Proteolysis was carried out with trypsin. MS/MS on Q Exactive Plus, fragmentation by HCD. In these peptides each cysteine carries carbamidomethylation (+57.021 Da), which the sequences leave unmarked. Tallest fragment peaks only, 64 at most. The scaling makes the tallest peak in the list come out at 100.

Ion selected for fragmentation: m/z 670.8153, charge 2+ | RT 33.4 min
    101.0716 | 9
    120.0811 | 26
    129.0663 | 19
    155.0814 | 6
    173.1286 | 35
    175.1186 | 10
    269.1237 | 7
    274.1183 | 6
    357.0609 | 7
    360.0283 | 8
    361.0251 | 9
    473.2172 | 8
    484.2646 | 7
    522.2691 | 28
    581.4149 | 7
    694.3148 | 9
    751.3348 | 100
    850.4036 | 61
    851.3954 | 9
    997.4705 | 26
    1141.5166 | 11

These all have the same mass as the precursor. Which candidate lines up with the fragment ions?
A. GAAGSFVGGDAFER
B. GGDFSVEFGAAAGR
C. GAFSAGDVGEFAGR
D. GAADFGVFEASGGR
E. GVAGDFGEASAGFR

A

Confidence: 99%
Peak labels: 101.0716: a2, 120.0811: F immonium, 129.0663: b2, 175.1186: y1, 473.2172: b6-H2O, 522.2691: y4, 694.3148: y6, 751.3348: y7, 850.4036: y8, 997.4705: y9, 1141.5166: y11